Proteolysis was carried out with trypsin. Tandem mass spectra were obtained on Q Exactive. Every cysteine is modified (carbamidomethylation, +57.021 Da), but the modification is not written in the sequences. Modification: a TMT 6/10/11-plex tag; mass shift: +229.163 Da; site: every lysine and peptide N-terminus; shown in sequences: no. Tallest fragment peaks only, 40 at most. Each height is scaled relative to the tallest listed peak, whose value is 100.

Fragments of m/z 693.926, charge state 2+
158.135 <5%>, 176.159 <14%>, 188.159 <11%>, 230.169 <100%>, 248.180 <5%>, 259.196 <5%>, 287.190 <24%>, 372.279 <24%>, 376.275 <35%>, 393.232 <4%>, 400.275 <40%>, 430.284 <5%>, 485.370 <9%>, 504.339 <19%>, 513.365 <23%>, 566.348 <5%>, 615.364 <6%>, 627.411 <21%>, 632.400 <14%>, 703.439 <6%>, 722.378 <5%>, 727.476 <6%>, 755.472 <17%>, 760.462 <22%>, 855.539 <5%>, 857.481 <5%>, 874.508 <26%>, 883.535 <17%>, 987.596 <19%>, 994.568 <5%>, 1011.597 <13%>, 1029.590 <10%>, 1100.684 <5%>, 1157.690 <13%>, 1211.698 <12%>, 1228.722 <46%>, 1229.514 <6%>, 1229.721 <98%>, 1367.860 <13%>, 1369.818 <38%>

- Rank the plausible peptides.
  1) GLLNGAQQK (confidence 99%)

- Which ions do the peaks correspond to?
  b2 = 400.275 | y1 = 376.275 | y6 = 874.508 | b1 = 287.190 | a2 = 372.279 | b3 = 513.365 | y5 = 760.462 | b4 = 627.411 | y2 = 504.339 | y7 = 987.596 | b6 = 755.472 | b7 = 883.535 | y3 = 632.400 | b8 = 1011.597 | a3 = 485.370 | a6 = 727.476 | y3-NH3 = 615.364 | y4 = 703.439 | a1 = 259.196 | a7 = 855.539 | y6-NH3 = 857.481 | b8-NH3 = 994.568 | y8 = 1100.684